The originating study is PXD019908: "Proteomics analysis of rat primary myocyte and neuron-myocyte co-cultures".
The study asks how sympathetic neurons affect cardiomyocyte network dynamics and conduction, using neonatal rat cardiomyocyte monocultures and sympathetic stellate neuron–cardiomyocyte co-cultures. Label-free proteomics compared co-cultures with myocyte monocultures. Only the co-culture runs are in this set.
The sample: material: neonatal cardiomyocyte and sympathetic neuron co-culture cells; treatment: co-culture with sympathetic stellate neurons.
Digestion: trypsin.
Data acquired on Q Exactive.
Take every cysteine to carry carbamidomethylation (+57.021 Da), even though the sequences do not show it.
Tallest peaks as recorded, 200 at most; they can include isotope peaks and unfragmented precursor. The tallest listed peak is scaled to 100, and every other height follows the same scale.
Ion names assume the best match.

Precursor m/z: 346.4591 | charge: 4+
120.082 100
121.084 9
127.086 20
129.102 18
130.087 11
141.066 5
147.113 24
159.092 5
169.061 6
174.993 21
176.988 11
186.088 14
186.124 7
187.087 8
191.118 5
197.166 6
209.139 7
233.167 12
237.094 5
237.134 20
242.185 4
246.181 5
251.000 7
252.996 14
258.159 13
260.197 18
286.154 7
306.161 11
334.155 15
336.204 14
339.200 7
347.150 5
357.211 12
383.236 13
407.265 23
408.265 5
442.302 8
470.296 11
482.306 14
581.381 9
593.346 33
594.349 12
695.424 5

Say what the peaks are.
120.08 Imm-F; 121.08 Imm-F iso1; 129.10 y1-H2O; 130.09 y1-NH3; 147.11 y1; 242.19 b2; 246.18 y2; 336.20 VVH internal; 339.20 b3-H2O; 357.21 b3; 383.24 y3; 442.30 a4; 470.30 b4; 482.31 y4; 581.38 y5; 695.42 y6

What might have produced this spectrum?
{"KLDLFANVVHVK": 0.99}

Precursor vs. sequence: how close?
The deviation from the calculated m/z of 346.4593 is -0.6 ppm.